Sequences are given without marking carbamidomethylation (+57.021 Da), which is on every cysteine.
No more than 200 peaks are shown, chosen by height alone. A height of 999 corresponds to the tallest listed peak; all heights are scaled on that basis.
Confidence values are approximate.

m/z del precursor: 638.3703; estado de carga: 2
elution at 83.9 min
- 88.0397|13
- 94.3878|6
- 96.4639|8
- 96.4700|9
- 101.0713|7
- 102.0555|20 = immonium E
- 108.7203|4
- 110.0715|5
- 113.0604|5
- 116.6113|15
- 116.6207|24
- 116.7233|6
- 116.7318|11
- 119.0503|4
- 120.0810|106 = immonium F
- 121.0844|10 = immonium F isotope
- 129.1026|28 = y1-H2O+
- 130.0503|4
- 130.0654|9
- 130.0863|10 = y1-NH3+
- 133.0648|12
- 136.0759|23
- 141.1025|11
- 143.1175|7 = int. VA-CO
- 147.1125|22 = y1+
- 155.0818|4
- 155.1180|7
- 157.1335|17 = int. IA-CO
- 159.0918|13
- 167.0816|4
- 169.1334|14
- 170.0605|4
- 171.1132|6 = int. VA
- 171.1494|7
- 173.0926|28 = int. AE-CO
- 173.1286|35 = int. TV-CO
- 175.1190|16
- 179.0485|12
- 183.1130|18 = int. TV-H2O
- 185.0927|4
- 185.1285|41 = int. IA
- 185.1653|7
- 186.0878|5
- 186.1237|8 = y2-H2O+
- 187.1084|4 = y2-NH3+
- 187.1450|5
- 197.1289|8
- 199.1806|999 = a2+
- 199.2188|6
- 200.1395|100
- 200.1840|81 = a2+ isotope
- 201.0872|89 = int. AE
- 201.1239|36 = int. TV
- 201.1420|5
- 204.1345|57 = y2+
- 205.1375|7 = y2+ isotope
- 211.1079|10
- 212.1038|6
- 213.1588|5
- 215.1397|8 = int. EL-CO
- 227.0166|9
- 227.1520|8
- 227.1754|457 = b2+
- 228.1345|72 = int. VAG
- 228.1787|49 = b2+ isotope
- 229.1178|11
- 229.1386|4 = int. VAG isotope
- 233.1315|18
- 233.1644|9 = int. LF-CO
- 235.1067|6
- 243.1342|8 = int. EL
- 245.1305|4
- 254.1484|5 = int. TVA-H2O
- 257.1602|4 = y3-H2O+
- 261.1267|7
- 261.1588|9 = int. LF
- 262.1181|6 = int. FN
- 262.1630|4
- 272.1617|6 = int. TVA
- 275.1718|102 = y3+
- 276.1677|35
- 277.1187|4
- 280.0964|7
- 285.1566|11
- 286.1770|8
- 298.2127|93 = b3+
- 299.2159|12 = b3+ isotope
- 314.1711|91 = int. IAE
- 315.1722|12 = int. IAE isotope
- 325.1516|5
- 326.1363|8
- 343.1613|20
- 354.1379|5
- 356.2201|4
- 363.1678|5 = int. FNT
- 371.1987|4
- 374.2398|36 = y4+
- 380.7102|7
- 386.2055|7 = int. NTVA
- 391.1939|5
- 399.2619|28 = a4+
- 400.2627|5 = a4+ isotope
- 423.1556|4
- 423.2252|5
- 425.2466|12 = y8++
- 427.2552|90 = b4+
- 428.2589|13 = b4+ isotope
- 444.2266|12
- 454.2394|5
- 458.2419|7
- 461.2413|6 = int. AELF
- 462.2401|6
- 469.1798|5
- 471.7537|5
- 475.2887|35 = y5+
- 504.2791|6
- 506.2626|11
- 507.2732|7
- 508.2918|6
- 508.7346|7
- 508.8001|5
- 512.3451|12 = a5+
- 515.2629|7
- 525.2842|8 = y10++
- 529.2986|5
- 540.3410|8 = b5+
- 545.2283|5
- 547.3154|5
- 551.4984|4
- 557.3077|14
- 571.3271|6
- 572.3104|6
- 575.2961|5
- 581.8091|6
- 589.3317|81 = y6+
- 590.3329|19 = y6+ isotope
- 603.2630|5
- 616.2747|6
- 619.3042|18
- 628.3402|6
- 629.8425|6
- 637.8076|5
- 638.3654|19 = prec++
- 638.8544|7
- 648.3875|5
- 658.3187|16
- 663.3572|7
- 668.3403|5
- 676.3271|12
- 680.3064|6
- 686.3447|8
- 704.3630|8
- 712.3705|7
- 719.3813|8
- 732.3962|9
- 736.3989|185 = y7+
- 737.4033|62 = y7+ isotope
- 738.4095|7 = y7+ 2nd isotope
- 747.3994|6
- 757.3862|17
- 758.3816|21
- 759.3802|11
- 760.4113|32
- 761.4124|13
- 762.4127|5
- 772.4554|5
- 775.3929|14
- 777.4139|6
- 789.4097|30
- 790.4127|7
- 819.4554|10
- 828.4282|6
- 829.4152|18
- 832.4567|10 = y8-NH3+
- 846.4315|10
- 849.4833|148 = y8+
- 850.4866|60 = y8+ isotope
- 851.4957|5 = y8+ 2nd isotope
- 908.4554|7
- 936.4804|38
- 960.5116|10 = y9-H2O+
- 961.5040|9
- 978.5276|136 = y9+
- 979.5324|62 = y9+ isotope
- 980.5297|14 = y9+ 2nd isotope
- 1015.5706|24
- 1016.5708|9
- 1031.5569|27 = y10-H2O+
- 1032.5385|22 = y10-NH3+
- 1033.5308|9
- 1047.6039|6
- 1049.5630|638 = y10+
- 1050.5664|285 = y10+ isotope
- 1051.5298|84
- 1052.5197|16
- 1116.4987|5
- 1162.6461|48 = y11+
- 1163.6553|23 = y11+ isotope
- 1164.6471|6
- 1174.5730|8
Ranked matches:
1) IIAELFNTVAGK	99%
Mods: none | Calculated mass: 1274.7234 Da | Error: +2.0 ppm | Share of listed intensity explained: 78% | Bond coverage: 11 of 11 | Species: Pristionchus pacificus | Observed mass: 1274.726 Da | Order not shown by the fragments: none

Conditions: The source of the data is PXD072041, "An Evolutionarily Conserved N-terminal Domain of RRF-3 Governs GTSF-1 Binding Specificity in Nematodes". Species listed for the study: Caenorhabditis briggsae and Pristionchus pacificus. Conditions of this sample: material: whole animals (gravid adults); genotype: wild type; treatment: IgG control (rabbit IgG); time: adult; extract: immunoprecipitation. Digest: trypsin. Mass spectrometer: Q Exactive Plus. Fragmentation method: HCD.